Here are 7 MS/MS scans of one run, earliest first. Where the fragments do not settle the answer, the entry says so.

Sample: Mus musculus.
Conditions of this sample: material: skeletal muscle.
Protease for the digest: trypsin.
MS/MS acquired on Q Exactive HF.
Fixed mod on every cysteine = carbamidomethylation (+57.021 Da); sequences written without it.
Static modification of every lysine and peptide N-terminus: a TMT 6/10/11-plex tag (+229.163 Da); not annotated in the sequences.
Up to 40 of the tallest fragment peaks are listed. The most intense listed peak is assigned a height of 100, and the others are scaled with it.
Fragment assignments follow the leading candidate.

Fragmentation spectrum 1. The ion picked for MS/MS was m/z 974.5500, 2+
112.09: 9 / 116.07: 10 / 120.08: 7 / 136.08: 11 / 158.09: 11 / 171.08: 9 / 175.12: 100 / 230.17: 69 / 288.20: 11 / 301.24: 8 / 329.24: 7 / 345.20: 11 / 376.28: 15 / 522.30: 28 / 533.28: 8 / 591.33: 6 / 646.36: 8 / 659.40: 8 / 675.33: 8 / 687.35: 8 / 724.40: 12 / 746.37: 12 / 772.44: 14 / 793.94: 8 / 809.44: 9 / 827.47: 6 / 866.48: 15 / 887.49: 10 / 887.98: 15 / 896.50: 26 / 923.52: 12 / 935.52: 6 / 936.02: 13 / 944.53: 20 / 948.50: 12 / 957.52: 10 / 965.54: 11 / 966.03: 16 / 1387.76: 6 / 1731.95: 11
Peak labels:
* 112.09 = imm. R-NH3
* 136.08 = imm. Y
* 158.09 = y1-NH3
* 175.12 = y1
* 230.17 = intact tag
* 345.20 = b1
* 533.28 = b3
* 646.36 = b4
* 793.94 = y13-NH3^2
* 887.49 = b13^2
* 948.50 = b6-NH3
* 965.54 = b6
* 966.03 = prec-NH3^2
Peptide candidates:
1. DTSLYRPALEELRR (prob. 0.90)

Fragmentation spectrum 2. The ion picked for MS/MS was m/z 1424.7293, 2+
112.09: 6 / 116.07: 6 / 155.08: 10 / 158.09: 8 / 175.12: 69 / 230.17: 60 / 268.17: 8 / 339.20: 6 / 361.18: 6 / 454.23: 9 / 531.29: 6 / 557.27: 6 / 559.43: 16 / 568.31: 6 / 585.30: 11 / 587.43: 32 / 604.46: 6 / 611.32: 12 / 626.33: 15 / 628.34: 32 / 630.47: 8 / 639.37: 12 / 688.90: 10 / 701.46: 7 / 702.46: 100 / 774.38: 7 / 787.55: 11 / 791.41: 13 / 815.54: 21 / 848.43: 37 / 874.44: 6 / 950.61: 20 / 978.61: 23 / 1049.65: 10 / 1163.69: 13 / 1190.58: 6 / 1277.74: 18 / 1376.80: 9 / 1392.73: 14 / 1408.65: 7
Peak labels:
* 112.09 = imm. R-NH3
* 155.08 = internal-PG
* 158.09 = y1-NH3
* 175.12 = y1
* 230.17 = intact tag
* 268.17 = internal-PGI
* 339.20 = internal-PGIA
* 361.18 = y3
* 454.23 = internal-PGIAD
* 531.29 = y5
* 559.43 = a1
* 587.43 = b1
* 611.32 = y6-NH3
* 628.34 = y6
* 702.46 = b2
* 774.38 = y7-NH3
* 787.55 = a3
* 791.41 = y7
* 815.54 = b3
* 950.61 = a4
* 978.61 = b4
* 1049.65 = b5
* 1163.69 = b6
* 1376.80 = b8
* 1392.73 = prec-CH4SO^2
* 1408.65 = y14-CH4SO
Peptide candidates:
1. KDLYANNVM(ox)SGGTTMYPGIADR (prob. 0.60)
2. KDLYANNVMSGGTTM(ox)YPGIADR (prob. 0.40)
Same sequence; the site is what is uncertain.

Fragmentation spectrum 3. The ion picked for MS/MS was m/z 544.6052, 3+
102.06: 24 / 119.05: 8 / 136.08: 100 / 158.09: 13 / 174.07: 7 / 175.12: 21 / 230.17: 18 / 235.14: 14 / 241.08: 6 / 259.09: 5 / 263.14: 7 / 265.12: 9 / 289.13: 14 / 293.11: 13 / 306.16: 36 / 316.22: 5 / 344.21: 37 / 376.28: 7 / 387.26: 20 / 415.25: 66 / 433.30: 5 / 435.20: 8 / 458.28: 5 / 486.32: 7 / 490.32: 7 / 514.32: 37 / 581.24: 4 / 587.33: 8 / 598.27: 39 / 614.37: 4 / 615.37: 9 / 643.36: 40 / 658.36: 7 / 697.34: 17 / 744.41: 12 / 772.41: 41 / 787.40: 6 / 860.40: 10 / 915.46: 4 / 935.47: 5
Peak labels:
* 102.06 = imm. E
* 136.08 = imm. Y
* 158.09 = y1-NH3
* 175.12 = y1
* 230.17 = intact tag
* 235.14 = internal-YV-CO
* 241.08 = internal-EE-H2O
* 259.09 = internal-EE
* 263.14 = internal-YV
* 265.12 = internal-EY-CO
* 289.13 = y2-NH3
* 293.11 = internal-EY
* 306.16 = y2
* 316.22 = a1
* 344.21 = b1
* 387.26 = a2
* 415.25 = b2
* 435.20 = y3
* 486.32 = a3
* 514.32 = b3
* 581.24 = y4-NH3
* 598.27 = y4
* 615.37 = a4
* 643.36 = b4
* 697.34 = y5
* 744.41 = a5
* 772.41 = b5
* 860.40 = y6
* 935.47 = b6
Peptide candidates:
1. NAVEEYVYEMR (prob. 0.99)

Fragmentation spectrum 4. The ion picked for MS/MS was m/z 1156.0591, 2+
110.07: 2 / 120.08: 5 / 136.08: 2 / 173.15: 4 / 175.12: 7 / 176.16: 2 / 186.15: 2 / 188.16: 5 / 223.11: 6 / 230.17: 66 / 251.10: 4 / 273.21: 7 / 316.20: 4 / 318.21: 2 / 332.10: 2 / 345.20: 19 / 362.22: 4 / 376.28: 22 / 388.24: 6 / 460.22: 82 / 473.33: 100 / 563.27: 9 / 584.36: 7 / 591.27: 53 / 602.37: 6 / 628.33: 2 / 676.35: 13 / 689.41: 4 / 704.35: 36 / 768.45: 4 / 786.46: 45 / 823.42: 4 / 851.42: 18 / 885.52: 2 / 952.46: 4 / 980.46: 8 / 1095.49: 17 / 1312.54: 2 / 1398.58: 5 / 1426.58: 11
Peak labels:
* 120.08 = imm. F
* 230.17 = intact tag
* 332.10 = internal-CGN
* 345.20 = b1
* 376.28 = y1
* 460.22 = b2
* 473.33 = y2
* 563.27 = a3
* 584.36 = y3-H2O
* 591.27 = b3
* 602.37 = y3
* 676.35 = a4
* 689.41 = y4
* 704.35 = b4
* 768.45 = y5-H2O
* 786.46 = y5
* 823.42 = a5
* 851.42 = b5
* 885.52 = y6
* 952.46 = a6
* 980.46 = b6
* 1095.49 = b7
* 1312.54 = b9
* 1398.58 = a10
* 1426.58 = b10
Peptide candidates:
1. DDMIFEDCGNVPSEPK (prob. 0.99)

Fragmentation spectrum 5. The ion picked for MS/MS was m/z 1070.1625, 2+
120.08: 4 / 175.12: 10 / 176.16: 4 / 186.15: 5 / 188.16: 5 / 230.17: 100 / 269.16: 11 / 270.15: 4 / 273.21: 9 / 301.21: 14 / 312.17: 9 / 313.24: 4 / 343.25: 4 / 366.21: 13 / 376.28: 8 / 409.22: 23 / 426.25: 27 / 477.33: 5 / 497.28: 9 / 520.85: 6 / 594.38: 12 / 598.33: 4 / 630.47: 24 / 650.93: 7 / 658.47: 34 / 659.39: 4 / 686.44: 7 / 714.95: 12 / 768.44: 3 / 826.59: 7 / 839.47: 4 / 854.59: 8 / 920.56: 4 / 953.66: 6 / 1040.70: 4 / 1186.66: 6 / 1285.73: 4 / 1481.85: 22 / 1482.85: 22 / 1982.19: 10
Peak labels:
* 120.08 = imm. F
* 175.12 = y1
* 230.17 = intact tag
* 270.15 = internal-TAP
* 273.21 = a1
* 301.21 = b1
* 312.17 = y3-NH3
* 409.22 = y4-NH3
* 426.25 = y4
* 497.28 = y5
* 598.33 = y6
* 630.47 = a2
* 650.93 = b8^2
* 658.47 = b2
* 686.44 = b9^2
* 714.95 = b10^2
* 768.44 = y8
* 826.59 = a4
* 839.47 = y9
* 854.59 = b4
* 953.66 = b5
* 1040.70 = b6
* 1186.66 = y12
* 1285.73 = y13
* 1481.85 = y15
* 1482.85 = y15 13C
Peptide candidates:
1. AKPVVSFIAGITAPPGR (prob. 0.99)

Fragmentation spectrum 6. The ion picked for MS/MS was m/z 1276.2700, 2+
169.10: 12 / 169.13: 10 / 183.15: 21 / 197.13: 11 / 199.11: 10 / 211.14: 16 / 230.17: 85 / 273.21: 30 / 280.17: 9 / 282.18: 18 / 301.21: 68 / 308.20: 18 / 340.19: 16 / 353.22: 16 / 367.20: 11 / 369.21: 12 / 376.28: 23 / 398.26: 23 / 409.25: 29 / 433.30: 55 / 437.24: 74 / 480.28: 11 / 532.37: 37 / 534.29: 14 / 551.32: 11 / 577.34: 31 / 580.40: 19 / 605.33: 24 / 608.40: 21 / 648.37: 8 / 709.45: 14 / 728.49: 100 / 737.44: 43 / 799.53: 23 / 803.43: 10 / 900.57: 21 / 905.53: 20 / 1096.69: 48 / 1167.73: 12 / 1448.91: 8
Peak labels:
* 169.10 = internal-PA
* 169.13 = internal-PV-CO
* 183.15 = internal-PI-CO
* 197.13 = internal-PV
* 199.11 = internal-PT
* 211.14 = internal-PI
* 230.17 = intact tag
* 273.21 = a1
* 282.18 = internal-PIA
* 301.21 = b1
* 308.20 = internal-PPI
* 340.19 = internal-PIE
* 353.22 = internal-PIAA
* 367.20 = internal-PAPT
* 369.21 = internal-APVT
* 376.28 = y1
* 398.26 = b2
* 409.25 = internal-PTPI
* 433.30 = y2
* 437.24 = internal-PPIE
* 480.28 = internal-PTPIA
* 532.37 = y3
* 534.29 = internal-PPIEP
* 551.32 = internal-PTPIAA
* 577.34 = internal-PAPTPI
* 580.40 = a4
* 605.33 = internal-PPIEPA
* 608.40 = b4
* 709.45 = a5
* 728.49 = y5
* 737.44 = b5
* 799.53 = y6
* 900.57 = y7
* 905.53 = b7
* 1096.69 = y9
* 1167.73 = y10
* 1448.91 = y13
Peptide candidates:
1. APPIEPAPTPIAAPVTAPVVGK (prob. 0.99)

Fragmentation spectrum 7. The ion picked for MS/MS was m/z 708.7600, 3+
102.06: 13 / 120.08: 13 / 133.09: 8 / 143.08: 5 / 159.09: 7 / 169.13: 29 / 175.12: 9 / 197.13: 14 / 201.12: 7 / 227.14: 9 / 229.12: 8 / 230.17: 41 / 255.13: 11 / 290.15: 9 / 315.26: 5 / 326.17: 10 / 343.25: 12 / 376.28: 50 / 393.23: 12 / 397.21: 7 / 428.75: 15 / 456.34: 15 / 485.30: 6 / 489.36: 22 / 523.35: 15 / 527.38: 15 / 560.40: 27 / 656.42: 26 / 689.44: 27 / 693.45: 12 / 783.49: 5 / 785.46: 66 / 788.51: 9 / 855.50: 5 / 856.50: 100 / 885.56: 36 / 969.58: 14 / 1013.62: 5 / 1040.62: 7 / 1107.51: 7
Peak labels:
* 102.06 = imm. E
* 143.08 = internal-AA
* 169.13 = internal-PV-CO
* 197.13 = internal-PV
* 201.12 = internal-VE-CO
* 229.12 = internal-VE
* 230.17 = intact tag
* 315.26 = a1
* 326.17 = internal-PVE
* 343.25 = b1
* 376.28 = y1
* 397.21 = internal-APVE
* 456.34 = b2
* 489.36 = y2
* 527.38 = b3
* 560.40 = y3
* 656.42 = b4
* 689.44 = y4
* 785.46 = b5
* 788.51 = y5
* 856.50 = b6
* 885.56 = y6
* 969.58 = b7
* 1013.62 = y8
* 1040.62 = b8
Peptide candidates:
1. IIAEEAIAAGAPVEALK (prob. 0.90)